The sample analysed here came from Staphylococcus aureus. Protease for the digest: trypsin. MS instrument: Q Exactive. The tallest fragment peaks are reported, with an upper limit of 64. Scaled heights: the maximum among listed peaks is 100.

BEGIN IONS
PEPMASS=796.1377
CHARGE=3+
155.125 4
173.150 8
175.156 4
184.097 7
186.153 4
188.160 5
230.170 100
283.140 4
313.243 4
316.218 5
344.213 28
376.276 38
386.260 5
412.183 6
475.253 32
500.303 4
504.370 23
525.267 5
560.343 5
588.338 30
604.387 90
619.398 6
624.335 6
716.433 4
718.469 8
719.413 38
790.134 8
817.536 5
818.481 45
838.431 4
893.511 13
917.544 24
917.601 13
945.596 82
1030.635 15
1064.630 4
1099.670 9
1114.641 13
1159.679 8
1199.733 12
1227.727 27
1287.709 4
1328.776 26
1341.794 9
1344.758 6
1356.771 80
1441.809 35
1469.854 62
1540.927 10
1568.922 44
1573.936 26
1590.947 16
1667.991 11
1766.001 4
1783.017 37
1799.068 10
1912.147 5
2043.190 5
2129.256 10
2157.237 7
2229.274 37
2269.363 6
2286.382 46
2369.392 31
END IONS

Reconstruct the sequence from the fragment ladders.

From precursor m/z 796.1377 and charge 3+, the neutral mass comes to 2385.391 Da.

From the C-terminus, the y series, with water plus one proton (19.018) as its origin:
y1 376.276: +357.258 = K(+229.16)
y ion 604.387: +228.111 = a gap that may be D + L/I, or E + V, or M + P (this step gives no order)
y ion 719.413: +115.026 = D
y ion 818.481: +99.068 = V
y ion 917.544: +99.063 = V
y ion 1030.635: +113.091 = L/I
y ion 1159.679: +129.044 = E
y ion 1344.758: +185.079 = a gap that may be A + N, or G + Q (this step gives no order)
y ion 1441.809: +97.051 = P
y ion 1799.068: +357.259 = K(+229.16)
y ion 1912.147: +113.079 = L/I
y ion 2043.190: +131.043 = M
End of the y ladder to MH+: 343.21 = N with the terminal +229.16

b series, N-terminal end first, starting from the mass of a proton (1.007):
b1 344.213: +343.206 = N with the terminal +229.16
b2 475.253: +131.040 = M
b3 588.338: +113.085 = L/I
b4 945.596: +357.258 = K(+229.16)
b6 1099.670: +154.074 = a gap that may be G + P (this step gives no order)
b7 1227.727: +128.057 = Q
b8 1356.771: +129.044 = E
b9 1469.854: +113.083 = L/I
b10 1568.922: +99.068 = V
b11 1667.991: +99.069 = V
b12 1783.017: +115.026 = D
From the end of the b ladder to the whole peptide (MH+, less water): 585.37 = residues left unassigned

From b 1099.670, y 1344.758 and the neutral mass: 57.02 = G

Combined: (tmt)-NMLK(tmt)PGQELVVD[228.111 Da]K(tmt). These steps give only the mass of each gap. I and L are not distinguished.

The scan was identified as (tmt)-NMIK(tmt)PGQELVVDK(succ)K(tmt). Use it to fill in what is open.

Gap 228.111 -> K(succ) (228.111)
The whole peptide comes to 2385.391 Da, against 2385.391 measured.

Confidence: probable
Ions assigned: 376.276 -> y1, 604.387 -> y2, 719.413 -> y3, 818.481 -> y4, 917.544 -> y5, 1030.635 -> y6, 1159.679 -> y7, 1344.758 -> y9, 1441.809 -> y10, 1799.068 -> y11, 1912.147 -> y12, 2043.190 -> y13, 344.213 -> b1, 475.253 -> b2, 588.338 -> b3, 945.596 -> b4, 1099.670 -> b6, 1227.727 -> b7, 1356.771 -> b8, 1469.854 -> b9, 1568.922 -> b10, 1667.991 -> b11, 1783.017 -> b12, 1766.001 -> b12-NH3, 316.218 -> a1, 560.343 -> a3, 917.601 -> a4, 1199.733 -> a7, 1328.776 -> a8, 1540.927 -> a10, 790.134 -> p-H2O+++, 283.140 -> PGQ internal, 412.183 -> PGQE internal, 525.267 -> PGQEL internal, 624.335 -> PGQELV internal, 230.170 -> cleaved tag